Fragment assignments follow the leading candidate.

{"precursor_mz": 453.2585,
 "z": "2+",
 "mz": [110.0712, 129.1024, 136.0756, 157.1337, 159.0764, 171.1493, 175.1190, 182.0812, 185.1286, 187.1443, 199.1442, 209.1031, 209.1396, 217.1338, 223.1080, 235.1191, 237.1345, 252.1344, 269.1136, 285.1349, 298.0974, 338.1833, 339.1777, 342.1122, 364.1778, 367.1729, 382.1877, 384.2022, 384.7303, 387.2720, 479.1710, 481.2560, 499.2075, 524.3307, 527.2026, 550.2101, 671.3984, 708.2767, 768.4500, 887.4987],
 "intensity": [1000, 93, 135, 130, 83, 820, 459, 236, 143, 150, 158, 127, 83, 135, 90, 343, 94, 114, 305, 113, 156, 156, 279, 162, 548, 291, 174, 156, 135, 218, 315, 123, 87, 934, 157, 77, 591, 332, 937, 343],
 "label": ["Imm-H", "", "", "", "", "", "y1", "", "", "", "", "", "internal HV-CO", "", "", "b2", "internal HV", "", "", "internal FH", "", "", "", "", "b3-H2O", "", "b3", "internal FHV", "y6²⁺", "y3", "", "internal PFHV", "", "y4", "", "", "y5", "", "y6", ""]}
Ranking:
1. HPFHVIR, 0.98
Chemical formula: C43H64N14O8; Calculated monoisotopic mass: 904.5032 Da; Intensity explained: 54%; Backbone bonds with an ion: 5 of 6; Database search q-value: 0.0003; Observed mass: 904.502 Da

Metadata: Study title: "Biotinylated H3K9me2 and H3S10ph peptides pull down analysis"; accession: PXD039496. The origin of the sample is Mus musculus. Sample conditions: strain: EGFP-SSC cell line; material: spermatogonial stem cell lysate; time: 48 h differentiation co-culture; extract: biotin-streptavidin peptide pull-down, on-bead digest. Enzyme used for proteolysis: trypsin. Instrument | Orbitrap Fusion Lumos. Note that fragments of known charge are reported as if singly charged.